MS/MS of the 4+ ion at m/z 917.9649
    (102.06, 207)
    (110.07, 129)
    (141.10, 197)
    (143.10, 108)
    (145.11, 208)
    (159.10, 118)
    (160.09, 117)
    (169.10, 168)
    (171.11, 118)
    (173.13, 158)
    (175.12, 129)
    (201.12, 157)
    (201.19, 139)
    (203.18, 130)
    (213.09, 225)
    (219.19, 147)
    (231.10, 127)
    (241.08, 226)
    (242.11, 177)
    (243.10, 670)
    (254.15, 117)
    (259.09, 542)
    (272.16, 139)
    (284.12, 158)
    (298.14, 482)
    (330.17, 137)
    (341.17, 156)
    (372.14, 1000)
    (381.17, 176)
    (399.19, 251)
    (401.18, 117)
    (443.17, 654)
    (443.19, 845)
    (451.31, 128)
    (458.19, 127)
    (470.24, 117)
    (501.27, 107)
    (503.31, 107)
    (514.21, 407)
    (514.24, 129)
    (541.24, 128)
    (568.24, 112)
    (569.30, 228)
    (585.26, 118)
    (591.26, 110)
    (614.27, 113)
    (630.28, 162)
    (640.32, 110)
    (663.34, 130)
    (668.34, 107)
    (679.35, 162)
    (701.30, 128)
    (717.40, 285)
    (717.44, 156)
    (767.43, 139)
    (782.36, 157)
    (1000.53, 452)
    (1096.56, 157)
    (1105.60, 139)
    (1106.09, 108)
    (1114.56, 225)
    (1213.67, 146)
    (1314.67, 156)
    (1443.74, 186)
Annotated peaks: 102.06 Imm-E, 110.07 Imm-H, 243.10 b2, 298.14 internal PAE, 372.14 b3, 399.19 internal PAET, 443.19 b4, 451.31 y1, 514.21 b5, 585.26 b6, 1000.53 y6, 1096.56 y7-H2O, 1105.60 y18²⁺, 1114.56 y7, 1213.67 y8, 1314.67 y9, 1443.74 y10
Putative peptide: (+42.01)-AEEAAASETSATVAQPAETVAVVETVNPADHEK(+304.21)
Confidence: 0.90
Mods: acetylation on the N-terminus and an iTRAQ 8-plex tag on K33; Formula: C148[13C]7H250N41[15N]O60; Precursor mass error: +8.1 ppm; Explained intensity: 42%; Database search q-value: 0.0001; Observed mass: 3667.830 Da; Order not fixed by the main ion series: A1-E2, S7-Q15, P16-V23, P28-E32

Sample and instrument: Source organism: Arachis hypogaea. Experimental condition: run type: fraction series; material: shell; extract: high-pH reversed-phase peptide fraction; itraq channels: mixed treatment conditions. Protein cleavage by trypsin. Measurements were performed with TripleTOF 5600 as the instrument.